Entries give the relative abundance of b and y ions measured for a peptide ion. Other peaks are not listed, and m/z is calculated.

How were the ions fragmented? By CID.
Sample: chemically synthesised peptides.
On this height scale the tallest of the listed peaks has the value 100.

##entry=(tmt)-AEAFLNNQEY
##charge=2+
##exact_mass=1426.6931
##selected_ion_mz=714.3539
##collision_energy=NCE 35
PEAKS
  pk 301.207 8 "b1"
  pk 311.124 15 "y2"
  pk 430.250 15 "b2"
  pk 439.182 8 "y3"
  pk 501.287 46 "b3"
  pk 553.225 31 "y4"
  pk 648.355 77 "b4"
  pk 667.268 54 "y5"
  pk 761.440 100 "b5"
  pk 780.352 38 "y6"
  pk 875.482 69 "b6"
  pk 927.421 23 "y7"
  pk 989.525 38 "b7"
  pk 998.458 15 "y8"
  pk 1117.584 77 "b8"

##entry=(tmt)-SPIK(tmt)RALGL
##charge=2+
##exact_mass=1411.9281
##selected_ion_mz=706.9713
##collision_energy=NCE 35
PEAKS
  pk 317.202 30 "b1"
  pk 442.802 2 "b4 2+"
  pk 443.805 3 "y6 2+"
  pk 500.347 10 "y7 2+"
  pk 520.853 44 "b5 2+"
  pk 527.339 6 "b3"
  pk 529.346 11 "y5"
  pk 548.874 60 "y8 2+"
  pk 556.371 31 "b6 2+"
  pk 612.913 47 "b7 2+"
  pk 641.424 100 "b8 2+"
  pk 884.597 7 "b4"
  pk 886.604 7 "y6"
  pk 999.688 2 "y7"
  pk 1096.740 83 "y8"
  pk 1111.735 1 "b6"

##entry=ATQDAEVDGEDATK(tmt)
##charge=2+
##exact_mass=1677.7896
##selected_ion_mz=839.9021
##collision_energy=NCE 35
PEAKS
  pk 376.276 31 "y1"
  pk 416.178 7 "b4"
  pk 477.323 31 "y2"
  pk 482.743 1 "y7 2+"
  pk 487.215 14 "b5"
  pk 532.277 1 "y8 2+"
  pk 548.361 27 "y3"
  pk 596.798 2 "y9 2+"
  pk 616.257 20 "b6"
  pk 632.317 2 "y10 2+"
  pk 663.387 48 "y4"
  pk 689.830 1 "y11 2+"
  pk 715.326 34 "b7"
  pk 753.860 26 "y12 2+"
  pk 792.430 19 "y5"
  pk 804.384 16 "y13 2+"
  pk 830.353 32 "b8"
  pk 849.452 57 "y6"
  pk 887.374 5 "b9"
  pk 964.478 100 "y7"
  pk 1016.417 18 "b10"
  pk 1063.547 54 "y8"
  pk 1131.444 10 "b11"
  pk 1192.589 29 "y9"
  pk 1202.481 14 "b12"
  pk 1263.627 9 "y10"
  pk 1303.528 15 "b13"
  pk 1378.654 6 "y11"
  pk 1506.712 2 "y12"

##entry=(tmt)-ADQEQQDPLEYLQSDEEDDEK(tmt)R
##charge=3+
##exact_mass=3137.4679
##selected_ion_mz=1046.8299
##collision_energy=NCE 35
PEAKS
  pk 301.207 5 "b1"
  pk 331.213 30 "y3 2+"
  pk 388.727 41 "y4 2+"
  pk 416.234 100 "b2"
  pk 446.240 11 "y5 2+"
  pk 510.762 17 "y6 2+"
  pk 532.377 26 "y2"
  pk 544.293 23 "b3"
  pk 575.283 31 "y7 2+"
  pk 632.796 7 "y8 2+"
  pk 661.419 35 "y3"
  pk 673.335 62 "b4"
  pk 676.312 16 "y9 2+"
  pk 740.342 6 "y10 2+"
  pk 776.446 43 "y4"
  pk 796.884 24 "y11 2+"
  pk 801.394 51 "b5"
  pk 878.415 74 "y12 2+"
  pk 891.473 16 "y5"
  pk 929.453 51 "b6"
  pk 942.937 22 "y13 2+"
  pk 999.479 9 "y14 2+"
  pk 1020.516 18 "y6"
  pk 1048.005 10 "y15 2+"
  pk 1105.519 19 "y16 2+"
  pk 1141.532 2 "b8"
  pk 1149.558 37 "y7"
  pk 1169.548 5 "y17 2+"
  pk 1233.577 6 "y18 2+"
  pk 1254.616 15 "b9"
  pk 1264.585 16 "y8"
  pk 1298.098 7 "y19 2+"
  pk 1351.617 45 "y9"
  pk 1362.128 37 "y20 2+"
  pk 1383.659 28 "b10"
  pk 1419.641 27 "y21 2+"
  pk 1479.676 13 "y10"
  pk 1482.685 36 "b21 2+"
  pk 1546.722 11 "b11"
  pk 1592.760 15 "y11"
  pk 1659.806 9 "b12"
  pk 1755.823 10 "y12"
  pk 1787.865 9 "b13"
  pk 1874.897 1 "b14"
  pk 1884.866 1 "y13"

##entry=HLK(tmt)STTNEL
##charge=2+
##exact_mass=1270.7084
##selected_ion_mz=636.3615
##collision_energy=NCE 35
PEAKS
  pk 251.150 10 "b2"
  pk 375.187 3 "y3"
  pk 398.748 2 "b5 2+"
  pk 449.271 4 "b6 2+"
  pk 476.235 2 "y4"
  pk 506.293 21 "b7 2+"
  pk 567.832 3 "y8 2+"
  pk 570.814 100 "b8 2+"
  pk 577.283 6 "y5"
  pk 608.408 13 "b3"
  pk 664.315 2 "y6"
  pk 796.488 4 "b5"
  pk 897.536 3 "b6"
  pk 1021.573 22 "y7"
  pk 1134.657 3 "y8"

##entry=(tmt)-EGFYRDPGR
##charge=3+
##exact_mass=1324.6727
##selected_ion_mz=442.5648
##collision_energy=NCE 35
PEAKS
  pk 175.119 3 "y1"
  pk 329.193 39 "y3"
  pk 359.213 1 "b1"
  pk 484.241 1 "y8 2+"
  pk 499.251 100 "b6 2+"
  pk 563.303 3 "b3"
  pk 576.288 4 "b8 2+"
  pk 726.366 1 "b4"

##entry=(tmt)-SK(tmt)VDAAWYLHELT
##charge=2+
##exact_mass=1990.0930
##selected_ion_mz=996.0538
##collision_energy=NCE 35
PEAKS
  pk 362.192 4 "y3"
  pk 481.243 1 "y7 2+"
  pk 499.251 6 "y4"
  pk 515.818 4 "b6 2+"
  pk 608.858 9 "b7 2+"
  pk 609.793 4 "y10 2+"
  pk 612.335 2 "y5"
  pk 674.460 2 "b2"
  pk 690.390 36 "b8 2+"
  pk 746.932 53 "b9 2+"
  pk 773.529 4 "b3"
  pk 775.398 4 "y6"
  pk 815.461 30 "b10 2+"
  pk 879.983 100 "b11 2+"
  pk 888.555 35 "b4"
  pk 936.525 61 "b12 2+"
  pk 959.593 5 "b5"
  pk 961.478 3 "y7"
  pk 1030.630 9 "b6"
  pk 1032.515 1 "y8"
  pk 1103.552 8 "y9"
  pk 1216.709 14 "b7"
  pk 1218.579 2 "y10"
  pk 1379.772 18 "b8"
  pk 1492.856 27 "b9"